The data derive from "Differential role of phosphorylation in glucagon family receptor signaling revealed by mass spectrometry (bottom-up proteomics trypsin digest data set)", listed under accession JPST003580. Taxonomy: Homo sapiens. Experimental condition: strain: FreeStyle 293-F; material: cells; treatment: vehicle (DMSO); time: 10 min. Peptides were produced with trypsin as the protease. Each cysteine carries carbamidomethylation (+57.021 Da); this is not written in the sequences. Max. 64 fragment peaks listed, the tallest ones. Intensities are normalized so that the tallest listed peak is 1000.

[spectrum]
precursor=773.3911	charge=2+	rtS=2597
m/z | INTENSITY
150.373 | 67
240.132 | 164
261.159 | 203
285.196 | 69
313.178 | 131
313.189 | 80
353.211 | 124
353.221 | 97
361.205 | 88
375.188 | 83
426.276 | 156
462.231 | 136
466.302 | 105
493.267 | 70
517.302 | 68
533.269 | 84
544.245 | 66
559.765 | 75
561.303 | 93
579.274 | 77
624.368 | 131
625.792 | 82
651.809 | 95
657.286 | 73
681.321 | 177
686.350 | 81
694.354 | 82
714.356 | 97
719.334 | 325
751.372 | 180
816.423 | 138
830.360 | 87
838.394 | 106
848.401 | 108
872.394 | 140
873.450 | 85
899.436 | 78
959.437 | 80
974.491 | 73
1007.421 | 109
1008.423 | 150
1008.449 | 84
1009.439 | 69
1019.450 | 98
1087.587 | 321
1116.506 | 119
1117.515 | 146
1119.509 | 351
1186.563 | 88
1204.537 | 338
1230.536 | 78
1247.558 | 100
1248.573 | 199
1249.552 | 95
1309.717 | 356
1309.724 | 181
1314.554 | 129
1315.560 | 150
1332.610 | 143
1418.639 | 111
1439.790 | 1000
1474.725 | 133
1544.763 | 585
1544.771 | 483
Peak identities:
y4 462.23
y5 +A 533.27
y7 +GE 719.33
y9 +CQ 1007.42
y12 +GAL 1248.57
y13^2+ +L 681.32
y14 +L 1474.73
b5 426.28
y8-17 830.36
y12-18 1230.54
Assignment: ALLGALCQGEASAER (0.99)
Mods: only the fixed ones; Backbone bonds with an ion: 8 of 14; From protein: tRNA (guanosine(18)-2'-O)-methyltransferase TARBP1 (TARBP1, Q13395); Protein positions: 18-32; Observed mass: 1544.768 Da